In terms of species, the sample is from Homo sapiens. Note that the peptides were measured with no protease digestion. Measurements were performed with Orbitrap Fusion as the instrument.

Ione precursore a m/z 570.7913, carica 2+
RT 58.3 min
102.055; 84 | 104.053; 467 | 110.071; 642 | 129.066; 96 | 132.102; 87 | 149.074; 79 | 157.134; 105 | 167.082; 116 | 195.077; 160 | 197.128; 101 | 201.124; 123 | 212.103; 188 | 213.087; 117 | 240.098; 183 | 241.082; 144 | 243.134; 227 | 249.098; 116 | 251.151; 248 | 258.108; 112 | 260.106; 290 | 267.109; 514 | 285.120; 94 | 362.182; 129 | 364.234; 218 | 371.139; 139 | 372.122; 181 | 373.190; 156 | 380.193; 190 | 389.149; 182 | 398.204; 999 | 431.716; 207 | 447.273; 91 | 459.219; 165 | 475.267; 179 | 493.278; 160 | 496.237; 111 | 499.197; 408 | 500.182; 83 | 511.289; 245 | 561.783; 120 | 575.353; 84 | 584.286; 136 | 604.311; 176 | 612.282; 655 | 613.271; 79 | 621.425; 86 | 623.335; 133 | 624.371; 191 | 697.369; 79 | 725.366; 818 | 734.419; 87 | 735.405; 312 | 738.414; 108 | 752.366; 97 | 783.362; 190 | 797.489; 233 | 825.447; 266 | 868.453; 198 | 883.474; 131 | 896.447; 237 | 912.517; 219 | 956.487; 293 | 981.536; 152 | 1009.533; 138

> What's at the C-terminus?
L/I = leucine or isoleucine.

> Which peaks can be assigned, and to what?
E immonium 102.055, M immonium 104.053, H immonium 110.071, y1 132.102, b2-H2O 240.098, b2-NH3 241.082, y2-H2O 243.134, internal-HE-H2O 249.098, internal-IH 251.151, b2 258.108, internal-MQ 260.106, internal-HE 267.109, internal-LIH 364.234, b3-H2O 371.139, b3-NH3 372.122, internal-MQL 373.190, y3-H2O 380.193, b3 389.149, y3 398.204, b7-H2O(2+) 431.716, y4-H2O 493.278, b8-H2O(2+) 496.237, b4-H2O 499.197, b4-NH3 500.182, y4 511.289, precursor-H2O(2+) 561.783, b5-H2O 612.282, b5-NH3 613.271, y5 624.371, b6-H2O 725.366, y6-H2O 734.419, y6-NH3 735.405, y7 883.474

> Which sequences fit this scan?
QEMQLIHEI, almost certain, 99%
Probable co-eluting peptide: VEDGPREILI, charge 2, m/z 570.82; its peaks: b7 783.362, y7 797.489, b8 896.447, y8 912.517, b9 1009.533